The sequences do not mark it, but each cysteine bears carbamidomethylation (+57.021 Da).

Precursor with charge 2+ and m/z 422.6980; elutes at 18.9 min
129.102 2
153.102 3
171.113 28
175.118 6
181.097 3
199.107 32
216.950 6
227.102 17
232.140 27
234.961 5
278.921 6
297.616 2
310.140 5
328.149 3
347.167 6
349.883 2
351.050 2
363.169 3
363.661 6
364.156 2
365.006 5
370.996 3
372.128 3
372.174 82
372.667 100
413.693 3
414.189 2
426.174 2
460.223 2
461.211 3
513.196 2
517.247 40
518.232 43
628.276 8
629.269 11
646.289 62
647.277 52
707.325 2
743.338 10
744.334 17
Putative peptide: TPEGNNGR [confident]
Chemical formula: C32H53N13O14
Calculated monoisotopic mass: 843.3835 Da
Mass error: -2.4 ppm
Share of listed intensity explained: 55%
Cleavages seen: 6 of 7
Neutral mass: 843.381 Da
Peaks accounted for: 171.113 is a2, 175.118 is y1, 181.097 is b2-H2O, 199.107 is b2, 227.102 is internal PE, 232.140 is y2, 310.140 is b3-H2O, 328.149 is b3, 363.169 is y7-H2O(2+), 363.661 is y7-NH3(2+), 372.174 is y7(2+), 413.693 is p-H2O(2+), 414.189 is p-NH3(2+), 460.223 is y4, 517.247 is y5, 628.276 is y6-H2O, 646.289 is y6, 743.338 is y7

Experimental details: The sample analysed here came from Homo sapiens. The protease here was trypsin. Peptide fragmentation: HCD.